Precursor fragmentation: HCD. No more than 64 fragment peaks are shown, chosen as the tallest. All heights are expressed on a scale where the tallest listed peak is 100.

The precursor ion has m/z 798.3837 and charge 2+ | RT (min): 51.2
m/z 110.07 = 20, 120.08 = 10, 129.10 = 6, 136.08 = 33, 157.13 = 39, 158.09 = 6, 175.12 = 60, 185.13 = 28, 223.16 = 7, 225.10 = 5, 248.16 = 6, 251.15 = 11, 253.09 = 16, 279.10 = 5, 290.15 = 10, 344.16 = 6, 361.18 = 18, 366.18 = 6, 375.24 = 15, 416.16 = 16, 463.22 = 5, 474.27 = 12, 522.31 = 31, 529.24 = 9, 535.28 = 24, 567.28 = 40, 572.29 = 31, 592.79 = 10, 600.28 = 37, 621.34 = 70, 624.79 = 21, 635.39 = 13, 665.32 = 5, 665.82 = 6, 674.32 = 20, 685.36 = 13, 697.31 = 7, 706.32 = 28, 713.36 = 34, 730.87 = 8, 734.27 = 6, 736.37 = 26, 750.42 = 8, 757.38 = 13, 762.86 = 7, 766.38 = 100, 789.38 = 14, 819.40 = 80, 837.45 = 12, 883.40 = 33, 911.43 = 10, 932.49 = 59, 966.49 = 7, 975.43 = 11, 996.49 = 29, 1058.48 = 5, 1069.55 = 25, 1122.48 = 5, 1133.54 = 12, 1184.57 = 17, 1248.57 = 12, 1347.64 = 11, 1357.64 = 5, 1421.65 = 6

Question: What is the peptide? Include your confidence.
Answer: ALYDHLM(ox)DFLADR, probability 0.99

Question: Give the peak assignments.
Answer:
parent-CH4SO++	766.38
y7-CH4SO+	819.40
y5+	621.34
y1+	175.12
y8-CH4SO+	932.49
y9++	567.28
a2+	157.13
b5+	600.28
b6+	713.36
y7+	883.40
imm Y	136.08
a5+	572.29
y8+	996.49
b2+	185.13
y11++	706.32
y6+	736.37
y9-CH4SO+	1069.55
y9-CH4SO++	535.28
y10++	624.79
y11-CH4SO++	674.32
imm H	110.07
y3+	361.18
y10-CH4SO+	1184.57
int. YDH	416.16
int. DH	253.09
parent-H2O++	789.38
y10+	1248.57
y4+	474.27
y9+	1133.54
int. HL	251.15
b8+	975.43
y11-CH4SO+	1347.64
b8-CH4SO+	911.43
imm F	120.08
y10-CH4SO++	592.79
y2+	290.15
int. LYDH	529.24
y12-CH4SO++	730.87
y11-H2O++	697.31
int. HL-CO	223.16
y12++	762.86
y3-NH3+	344.16
y1-NH3+	158.09
int. DHL	366.18
b12+	1421.65
int. YD	279.10
int. DH-CO	225.10
b4+	463.22
b12-CH4SO+	1357.64

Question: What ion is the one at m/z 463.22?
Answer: That's b4+ at m/z 463.22, in other words the first 4 residues (ALYD), charge 1+.

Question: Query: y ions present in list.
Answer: y1, y2, y3, y4, y5, y6, y7, y8, y9, y10, y11 and y12.

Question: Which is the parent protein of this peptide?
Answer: Complement component 1 Q subcomponent-binding protein, mitochondrial (C1QBP, Q07021), residues 234 to 246.